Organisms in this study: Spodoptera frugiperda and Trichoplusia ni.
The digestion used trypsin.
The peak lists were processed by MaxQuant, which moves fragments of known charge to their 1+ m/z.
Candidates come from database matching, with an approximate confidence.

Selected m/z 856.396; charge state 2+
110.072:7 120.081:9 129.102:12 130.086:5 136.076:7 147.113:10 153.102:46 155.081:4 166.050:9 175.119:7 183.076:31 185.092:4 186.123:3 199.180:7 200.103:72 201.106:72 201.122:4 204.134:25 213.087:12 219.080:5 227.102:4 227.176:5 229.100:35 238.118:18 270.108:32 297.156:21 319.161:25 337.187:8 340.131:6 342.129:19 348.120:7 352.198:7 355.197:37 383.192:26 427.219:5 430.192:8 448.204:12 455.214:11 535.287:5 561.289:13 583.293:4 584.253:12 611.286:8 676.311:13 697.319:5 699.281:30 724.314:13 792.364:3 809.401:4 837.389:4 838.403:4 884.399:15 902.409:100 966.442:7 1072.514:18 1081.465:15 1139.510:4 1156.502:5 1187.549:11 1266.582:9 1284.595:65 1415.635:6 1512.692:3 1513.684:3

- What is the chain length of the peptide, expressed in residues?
  16 amino acid residues.

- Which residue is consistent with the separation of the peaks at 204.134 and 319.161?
  A residue mass of 115.027, that of aspartate (D), matches the observed gap of 115.027.

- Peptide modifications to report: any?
  The answer is no.

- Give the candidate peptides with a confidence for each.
    AQPMPDGLPEDIEDGK [very strong]

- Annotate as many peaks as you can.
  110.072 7 none
120.081 9 none
129.102 12 y1-18
130.086 5 y1-17
136.076 7 none
147.113 10 y1
153.102 46 none
155.081 4 none
166.050 9 none
175.119 7 none
183.076 31 b2-17
185.092 4 internal PD-28
186.123 3 y2-18
199.180 7 none
200.103 72 b2
201.106 72 internal PM-28
201.122 4 none
204.134 25 y2
213.087 12 internal PD
219.080 5 none
227.102 4 internal PE
227.176 5 none
229.100 35 internal PM
238.118 18 none
270.108 32 internal PDG
297.156 21 b3
319.161 25 y3
337.187 8 none
340.131 6 none
342.129 19 internal PED
348.120 7 none
352.198 7 none
355.197 37 none
383.192 26 internal PDGL
427.219 5 none
430.192 8 y4-18
448.204 12 y4
455.214 11 internal LPED
535.287 5 none
561.289 13 y5
583.293 4 none
584.253 12 internal PEDIE
611.286 8 internal PMPDGL
676.311 13 y6
697.319 5 none
699.281 30 internal PEDIED
724.314 13 none
792.364 3 b8-18
809.401 4 none
837.389 4 none
838.403 4 none
884.399 15 y8-18
902.409 100 y8
966.442 7 none
1072.514 18 y10
1081.465 15 none
1139.510 4 none
1156.502 5 none
1187.549 11 y11
1266.582 9 y12-18
1284.595 65 y12
1415.635 6 y13
1512.692 3 y14
1513.684 3 y14 isotope

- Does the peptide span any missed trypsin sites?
  The peptide contains none.

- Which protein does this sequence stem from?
  Translation elongation factor 2 (LOC118265757, A0A9R0CZA2, Spodoptera frugiperda), residues 592 to 607.